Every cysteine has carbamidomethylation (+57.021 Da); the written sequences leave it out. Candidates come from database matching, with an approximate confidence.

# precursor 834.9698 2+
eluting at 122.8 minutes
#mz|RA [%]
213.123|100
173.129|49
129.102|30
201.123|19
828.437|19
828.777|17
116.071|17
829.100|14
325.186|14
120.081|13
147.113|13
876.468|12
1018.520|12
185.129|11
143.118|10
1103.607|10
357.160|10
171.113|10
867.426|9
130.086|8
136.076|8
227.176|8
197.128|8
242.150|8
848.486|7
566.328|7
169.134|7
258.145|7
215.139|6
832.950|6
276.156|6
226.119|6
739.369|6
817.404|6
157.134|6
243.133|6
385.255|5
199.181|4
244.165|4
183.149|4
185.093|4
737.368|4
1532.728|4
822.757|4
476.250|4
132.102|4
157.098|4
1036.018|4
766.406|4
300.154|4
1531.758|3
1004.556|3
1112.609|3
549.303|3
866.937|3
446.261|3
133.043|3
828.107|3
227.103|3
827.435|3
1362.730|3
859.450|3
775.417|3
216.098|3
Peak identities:
132.102	y1+
143.118	a2+
171.113	b2+
242.150	b3+
549.303	b6-NH3+
566.328	b6+
848.486	y9+
1103.607	y12+
1112.609	b12+
Top candidate: GIAPLNPTGPPPPSLAGL [90%]
Mods: none
Precursor error: +0.2 ppm
Intensity explained: 10%
Cleavages seen: 6 of 17
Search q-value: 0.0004
From protein: Copine-3 (NEMVEDRAFT_v1g168144, A7S9X6)
Precursor neutral mass: 1667.925 Da

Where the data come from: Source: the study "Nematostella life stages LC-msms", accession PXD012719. Derived from Nematostella vectensis. Peptides were produced with trypsin as the protease. Recorded with HCD fragmentation (instrument: Q Exactive).